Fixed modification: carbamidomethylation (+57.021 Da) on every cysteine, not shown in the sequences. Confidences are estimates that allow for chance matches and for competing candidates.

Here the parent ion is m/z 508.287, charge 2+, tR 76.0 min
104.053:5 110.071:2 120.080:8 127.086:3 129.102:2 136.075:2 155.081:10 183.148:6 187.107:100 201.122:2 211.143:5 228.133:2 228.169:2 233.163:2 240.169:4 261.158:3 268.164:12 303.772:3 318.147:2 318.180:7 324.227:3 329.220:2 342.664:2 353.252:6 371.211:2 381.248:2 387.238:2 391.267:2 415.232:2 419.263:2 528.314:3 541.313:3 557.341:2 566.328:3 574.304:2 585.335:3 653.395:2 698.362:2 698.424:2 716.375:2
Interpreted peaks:
ion	m/z
immonium M	104.053
immonium F	120.080
a2	127.086
b2	155.081
int. PL-CO	183.148
y2	187.107
int. PL	211.143
int. IF-CO	233.163
a3	240.169
int. IF	261.158
b3	268.164
y3	318.147
int. FIG	318.180
int. PLI	324.227
a4	353.252
b4	381.248
b5	528.314
b7	698.424
ID: GPLIFIGMPA
Probability: 0.99
Theoretical neutral mass: 1014.5572 Da | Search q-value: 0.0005 | Specificity: one end was not made by the enzyme | Stretches of unproven order: G1-P2, I6-G7, P9-A10

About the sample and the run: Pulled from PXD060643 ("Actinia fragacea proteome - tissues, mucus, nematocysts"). This sample is of Actinia fragacea origin. Sample details: extract: SDT buffer protein extract, trypsin digest. The peptides result from digestion with trypsin. Instrument for these spectra: Q Exactive HF.